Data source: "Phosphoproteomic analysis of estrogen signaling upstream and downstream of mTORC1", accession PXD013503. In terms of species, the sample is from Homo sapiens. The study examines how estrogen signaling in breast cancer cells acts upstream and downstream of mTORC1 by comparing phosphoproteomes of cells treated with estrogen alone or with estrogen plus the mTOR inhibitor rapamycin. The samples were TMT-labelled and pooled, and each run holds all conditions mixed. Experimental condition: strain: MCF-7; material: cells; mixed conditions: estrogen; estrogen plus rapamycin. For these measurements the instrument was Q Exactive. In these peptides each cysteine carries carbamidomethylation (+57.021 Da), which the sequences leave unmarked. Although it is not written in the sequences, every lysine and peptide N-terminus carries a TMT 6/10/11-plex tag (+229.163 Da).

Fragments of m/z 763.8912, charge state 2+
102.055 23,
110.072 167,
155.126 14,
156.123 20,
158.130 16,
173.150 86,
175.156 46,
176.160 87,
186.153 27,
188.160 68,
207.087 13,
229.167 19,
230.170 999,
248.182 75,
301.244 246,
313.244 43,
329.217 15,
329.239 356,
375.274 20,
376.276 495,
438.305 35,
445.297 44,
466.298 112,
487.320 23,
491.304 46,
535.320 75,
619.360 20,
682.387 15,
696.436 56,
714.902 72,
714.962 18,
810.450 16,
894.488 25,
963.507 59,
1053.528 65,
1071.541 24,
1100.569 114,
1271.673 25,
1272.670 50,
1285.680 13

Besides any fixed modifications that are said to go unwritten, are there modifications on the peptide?
Yes, the following: phosphorylation on S3.

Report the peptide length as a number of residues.
The peptide has 8 residues.

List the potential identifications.
VHS(+79.97)FQQDK
Est. probability: 0.99

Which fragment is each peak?
230.170,tag ion
376.276,y1
329.239,b1
301.244,a1
110.072,H immonium
1100.569,y7-H3PO4
466.298,b2
535.320,b3-H3PO4
714.902,prec-H3PO4^2+
1053.528,b7-H3PO4
963.507,y6-H3PO4
491.304,y2
438.305,a2
894.488,y5
619.360,y3
810.450,b5-H3PO4
682.387,b4-H3PO4

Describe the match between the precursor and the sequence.
Computed m/z 763.8921, giving -1.1 ppm error.